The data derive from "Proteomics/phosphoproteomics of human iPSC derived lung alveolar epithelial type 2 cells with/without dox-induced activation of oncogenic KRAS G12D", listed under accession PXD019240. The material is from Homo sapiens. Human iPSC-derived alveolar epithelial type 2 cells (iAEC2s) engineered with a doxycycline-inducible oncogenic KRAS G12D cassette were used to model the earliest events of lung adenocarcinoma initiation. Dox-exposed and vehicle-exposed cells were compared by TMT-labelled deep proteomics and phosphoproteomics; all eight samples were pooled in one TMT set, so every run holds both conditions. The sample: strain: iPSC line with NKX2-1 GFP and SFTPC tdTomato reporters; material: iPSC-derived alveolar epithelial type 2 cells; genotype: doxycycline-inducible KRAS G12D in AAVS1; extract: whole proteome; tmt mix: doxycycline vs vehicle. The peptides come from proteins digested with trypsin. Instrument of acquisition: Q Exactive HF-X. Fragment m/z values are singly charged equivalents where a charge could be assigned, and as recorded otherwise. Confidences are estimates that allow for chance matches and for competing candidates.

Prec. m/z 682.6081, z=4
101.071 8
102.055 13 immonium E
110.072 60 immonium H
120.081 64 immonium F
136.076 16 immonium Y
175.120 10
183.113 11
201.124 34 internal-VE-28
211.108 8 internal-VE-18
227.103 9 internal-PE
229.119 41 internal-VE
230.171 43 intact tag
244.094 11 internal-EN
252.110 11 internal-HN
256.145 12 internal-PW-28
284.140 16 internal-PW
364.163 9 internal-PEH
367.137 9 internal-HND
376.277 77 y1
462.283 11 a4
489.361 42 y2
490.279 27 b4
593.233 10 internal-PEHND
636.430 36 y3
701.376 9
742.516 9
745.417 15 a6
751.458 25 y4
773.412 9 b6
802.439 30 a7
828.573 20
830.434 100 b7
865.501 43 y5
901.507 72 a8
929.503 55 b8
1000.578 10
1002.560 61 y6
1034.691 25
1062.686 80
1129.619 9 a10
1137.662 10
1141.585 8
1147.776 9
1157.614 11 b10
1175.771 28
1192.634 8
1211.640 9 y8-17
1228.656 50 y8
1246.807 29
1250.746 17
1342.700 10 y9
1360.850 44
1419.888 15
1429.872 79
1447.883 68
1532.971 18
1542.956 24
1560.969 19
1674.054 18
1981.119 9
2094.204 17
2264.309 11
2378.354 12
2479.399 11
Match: GRLYPWGVVEVENPEHNDFLK(+229.16)
P(correct): 0.99
Chemical formula: C123[13C]4H188N31[15N]O35; Theoretical neutral mass: 2726.4019 Da; Share of listed intensity explained: 62%; Backbone bonds with an ion: 13 of 20; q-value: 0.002; Protein match: Septin-2 (SEPTIN2, Q15019); Protein positions: 255-275; Precursor neutral mass: 2726.403 Da